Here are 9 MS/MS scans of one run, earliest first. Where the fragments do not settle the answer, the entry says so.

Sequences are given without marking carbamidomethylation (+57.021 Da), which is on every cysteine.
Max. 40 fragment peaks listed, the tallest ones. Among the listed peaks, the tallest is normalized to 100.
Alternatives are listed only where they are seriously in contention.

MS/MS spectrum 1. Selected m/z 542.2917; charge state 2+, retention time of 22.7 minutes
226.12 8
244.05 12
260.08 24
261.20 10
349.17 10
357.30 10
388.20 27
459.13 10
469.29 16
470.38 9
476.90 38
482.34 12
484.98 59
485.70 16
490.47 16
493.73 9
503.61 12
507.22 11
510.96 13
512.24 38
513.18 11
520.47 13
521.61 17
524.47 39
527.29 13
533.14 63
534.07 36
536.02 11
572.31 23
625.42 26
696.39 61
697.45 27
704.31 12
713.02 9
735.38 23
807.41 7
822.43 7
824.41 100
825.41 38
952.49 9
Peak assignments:
349.17: y3 +SSR
512.24: y4 +Y
625.42: y5 +L
696.39: y6 +A
824.41: y7 +Q
952.49: y8 +K
476.90: y8²⁺
260.08: b2 +MK
388.20: b3 +Q
459.13: b4 +A
572.31: b5 +L
735.38: b6 +Y
822.43: b7 +S
807.41: y7-NH3
533.14: p-H2O²⁺
513.18: y4 M+1
697.45: y6 M+1
825.41: y7 M+1
ID: MKQALYSSR
Chance of being right: 75%
Runners-up: MKQAIYSSR - 20%
Mass alone cannot separate the I and L versions.

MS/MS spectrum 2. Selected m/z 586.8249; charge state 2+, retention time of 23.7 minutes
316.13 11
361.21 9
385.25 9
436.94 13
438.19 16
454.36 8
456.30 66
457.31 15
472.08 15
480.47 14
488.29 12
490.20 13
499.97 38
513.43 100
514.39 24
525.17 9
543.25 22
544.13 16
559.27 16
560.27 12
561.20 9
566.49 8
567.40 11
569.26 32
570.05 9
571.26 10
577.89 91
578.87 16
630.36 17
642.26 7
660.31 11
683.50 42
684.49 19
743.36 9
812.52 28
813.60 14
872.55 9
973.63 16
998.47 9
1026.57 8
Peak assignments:
513.43: y4
683.50: y6 +VA
812.52: y7 +E
499.97: y9²⁺ +GE
543.25: y10²⁺ +S
361.21: b4
490.20: b5 +E
660.31: b7 +VA
1026.57: b10 +PLR
566.49: y5-H2O
567.40: y5-NH3
571.26: b6-H2O
642.26: b7-H2O
998.47: y9 or a10
577.89: p-H2O²⁺
514.39: y4 M+1
684.49: y6 M+1
813.60: y7 M+1
ID: SSGEEVAPLRK
Chance of being right: 99%
Runners-up: -
Calculated mass: 1171.6197 Da
Order not fixed by the main ion series: G3-E4, V6-A7, P8-R10

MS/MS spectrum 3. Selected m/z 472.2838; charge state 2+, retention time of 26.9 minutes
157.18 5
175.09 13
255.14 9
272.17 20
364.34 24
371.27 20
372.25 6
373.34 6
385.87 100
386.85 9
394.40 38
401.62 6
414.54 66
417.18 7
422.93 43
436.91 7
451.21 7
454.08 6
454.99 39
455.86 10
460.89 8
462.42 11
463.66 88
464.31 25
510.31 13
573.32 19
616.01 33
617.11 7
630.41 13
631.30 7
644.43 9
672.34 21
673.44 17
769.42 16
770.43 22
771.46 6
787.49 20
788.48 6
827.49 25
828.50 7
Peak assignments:
175.09: y1 +R
272.17: y2 +P
371.27: y3 +V
787.49: y6 +PYR
394.40: y6²⁺
422.93: y7²⁺ +G
417.18: b4
573.32: b5 +R
672.34: b6 +V
769.42: b7 +P
255.14: y2-NH3
510.31: y4-NH3
770.43: y6-NH3
827.49: y7-NH3
644.43: a6
463.66: p-H2O²⁺
372.25: y3 M+1
771.46: y6-NH3 M+1
788.48: y6 M+1
828.50: y7-NH3 M+1
ID: VGPYRVPR
Chance of being right: 99%
Runners-up: -
Calculated mass: 942.5399 Da
Order not fixed by the main ion series: P3-Y4

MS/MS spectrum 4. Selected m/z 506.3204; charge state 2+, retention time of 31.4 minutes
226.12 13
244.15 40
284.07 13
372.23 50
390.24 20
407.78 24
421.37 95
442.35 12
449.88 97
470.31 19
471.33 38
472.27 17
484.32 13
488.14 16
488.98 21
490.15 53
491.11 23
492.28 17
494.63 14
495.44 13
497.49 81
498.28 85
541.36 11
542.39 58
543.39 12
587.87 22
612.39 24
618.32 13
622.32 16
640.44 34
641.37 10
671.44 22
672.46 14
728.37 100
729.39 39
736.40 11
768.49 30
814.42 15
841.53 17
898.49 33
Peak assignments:
244.15: y2 +PK
372.23: y3 +K
471.33: y4 +V
542.39: y5 +A
671.44: y6 +E
728.37: y7 +G
841.53: y8 +L
421.37: y8²⁺
898.49: y9 +G
449.88: y9²⁺
284.07: b3 +LGL
470.31: b5 +GE
541.36: b6 +A
640.44: b7 +V
768.49: b8 +K
226.12: y2-H2O
622.32: b7-H2O
612.39: a7
497.49: p-H2O²⁺
498.28: p-NH3²⁺
543.39: y5 M+1
641.37: b7 M+1
729.39: y7 M+1
ID: LGLGEAVKPK
Chance of being right: 99%
Runners-up: -
Calculated mass: 1010.6124 Da
Order not fixed by the main ion series: P9-K10

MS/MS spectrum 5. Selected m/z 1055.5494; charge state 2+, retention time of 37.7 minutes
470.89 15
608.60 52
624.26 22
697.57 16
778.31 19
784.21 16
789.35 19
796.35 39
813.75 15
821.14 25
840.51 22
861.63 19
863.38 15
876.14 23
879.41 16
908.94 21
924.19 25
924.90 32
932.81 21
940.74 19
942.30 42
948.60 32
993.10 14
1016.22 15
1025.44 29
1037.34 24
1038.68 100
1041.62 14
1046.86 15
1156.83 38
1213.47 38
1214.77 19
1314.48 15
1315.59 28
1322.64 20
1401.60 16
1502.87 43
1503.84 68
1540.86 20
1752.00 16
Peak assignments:
813.75: y8
1156.83: y11 +SQQ
1213.47: y12 +G
1401.60: y14 +ST
1502.87: y15 +T
608.60: b5
796.35: b7 +TS
1041.62: b10 +TGS
1752.00: b17
778.31: b7-H2O
879.41: b8-H2O
1046.86: p-H2O²⁺
ID: LDNQHTSTGSQQGNVALLAR
Chance of being right: 99%
Runners-up: -
Calculated mass: 2109.0563 Da
Order not fixed by the main ion series: L1-H5, G13-L17, L18-R20

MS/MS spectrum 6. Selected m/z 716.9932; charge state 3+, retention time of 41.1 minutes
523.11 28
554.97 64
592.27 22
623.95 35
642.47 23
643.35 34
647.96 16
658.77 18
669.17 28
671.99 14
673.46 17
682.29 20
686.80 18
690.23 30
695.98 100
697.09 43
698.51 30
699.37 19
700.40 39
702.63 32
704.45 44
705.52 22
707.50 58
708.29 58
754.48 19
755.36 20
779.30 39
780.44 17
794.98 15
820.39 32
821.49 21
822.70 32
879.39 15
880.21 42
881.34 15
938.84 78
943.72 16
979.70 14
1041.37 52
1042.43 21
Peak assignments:
592.27: y6
707.50: y7 +D
820.39: y8 +I
554.97: y10²⁺ +CK
794.98: y14²⁺
938.84: y17²⁺ +DGD
1041.37: b9
779.30: b13²⁺
821.49: y8 M+1
1042.43: b9 M+1
ID: LCDGDHDIDCKIDGIGAM(ox)K
Chance of being right: 99%
Runners-up: -
Calculated mass: 2147.9286 Da
Order not fixed by the main ion series: L1-C2, D3-D5, H6-D9, C10-K11, G14-K19

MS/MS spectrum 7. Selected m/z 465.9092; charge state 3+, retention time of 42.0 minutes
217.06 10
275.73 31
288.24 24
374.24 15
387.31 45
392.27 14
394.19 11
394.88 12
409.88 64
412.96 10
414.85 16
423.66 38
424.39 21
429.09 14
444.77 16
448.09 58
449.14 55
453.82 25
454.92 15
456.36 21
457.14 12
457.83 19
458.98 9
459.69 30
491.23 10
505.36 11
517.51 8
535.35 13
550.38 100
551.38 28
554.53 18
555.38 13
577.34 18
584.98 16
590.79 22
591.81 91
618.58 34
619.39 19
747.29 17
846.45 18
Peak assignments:
288.24: y2 +LR
387.31: y3 +V
550.38: y4 +Y
275.73: y4²⁺
618.58: y10²⁺
747.29: b6
846.45: b7 +V
423.66: b7²⁺
505.36: b8²⁺ +Y
414.85: b7-H2O²⁺
551.38: y4 M+1
ID: CEKVDDVYVLR
Chance of being right: 99%
Runners-up: -
Calculated mass: 1394.6864 Da
Order not fixed by the main ion series: E2-D6, L10-R11

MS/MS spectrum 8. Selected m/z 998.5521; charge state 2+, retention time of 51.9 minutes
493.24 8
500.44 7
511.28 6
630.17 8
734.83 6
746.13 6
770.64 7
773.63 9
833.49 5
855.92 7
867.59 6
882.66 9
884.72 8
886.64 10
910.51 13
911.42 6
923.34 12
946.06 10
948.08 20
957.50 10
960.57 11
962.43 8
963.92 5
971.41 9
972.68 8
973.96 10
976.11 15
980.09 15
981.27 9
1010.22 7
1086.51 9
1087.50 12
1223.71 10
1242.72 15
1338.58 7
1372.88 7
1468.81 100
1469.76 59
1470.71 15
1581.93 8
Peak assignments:
773.63: y7
886.64: y8 +L
957.50: y9 +A
1086.51: y10 +E
1242.72: y12 +GV
1468.81: y14 +PE
734.83: y14²⁺
1581.93: y15 +L
910.51: b9
1223.71: b12 +EAL
833.49: b16²⁺
946.06: y18-H2O²⁺
511.28: b5-NH3
500.44: a5
911.42: b9 M+1
1469.76: y14 M+1
ID: SKAQLPEGVEALNAEQLAK
Chance of being right: 99%
Runners-up: -
Calculated mass: 1995.0637 Da
Order not fixed by the main ion series: S1-Q4, P6-E7, G8-V9, N13-Q16, L17-K19

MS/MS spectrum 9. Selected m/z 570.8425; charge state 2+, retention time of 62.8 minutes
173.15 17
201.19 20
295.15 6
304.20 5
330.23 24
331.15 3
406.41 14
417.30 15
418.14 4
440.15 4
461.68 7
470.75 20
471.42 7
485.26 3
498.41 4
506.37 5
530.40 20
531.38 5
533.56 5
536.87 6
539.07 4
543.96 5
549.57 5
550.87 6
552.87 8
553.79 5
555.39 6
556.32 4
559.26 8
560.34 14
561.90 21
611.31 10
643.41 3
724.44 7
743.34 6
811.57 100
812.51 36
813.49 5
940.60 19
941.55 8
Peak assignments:
304.20: y2 +ER
417.30: y3 +L
530.40: y4 +L
643.41: y5 +L
811.57: y7 +PA
406.41: y7²⁺
940.60: y8 +E
470.75: y8²⁺
201.19: b2 +SL
330.23: b3 +E
498.41: b5 +PA
611.31: b6 +L
724.44: b7 +L
173.15: a2
561.90: p-H2O²⁺
418.14: y3 M+1
531.38: y4 M+1
812.51: y7 M+1
941.55: y8 M+1
ID: SLEPALLLER
Chance of being right: 95%
Runners-up: SLEPAILLER - 5%
Mass alone cannot separate the I and L versions.
Calculated mass: 1139.6550 Da
Order not fixed by the main ion series: S1-L2, P4-A5, E9-R10

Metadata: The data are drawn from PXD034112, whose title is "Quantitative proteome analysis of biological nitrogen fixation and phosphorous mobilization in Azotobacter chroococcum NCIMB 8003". Conditions of this sample: organism: Azotobacter chroococcum; strain: NCIMB 8003; material: cells. Cleaved with trypsin. Which instrument and fragmentation? Orbitrap Fusion and CID. The fragment scans are low resolution (about ±0.5 m/z).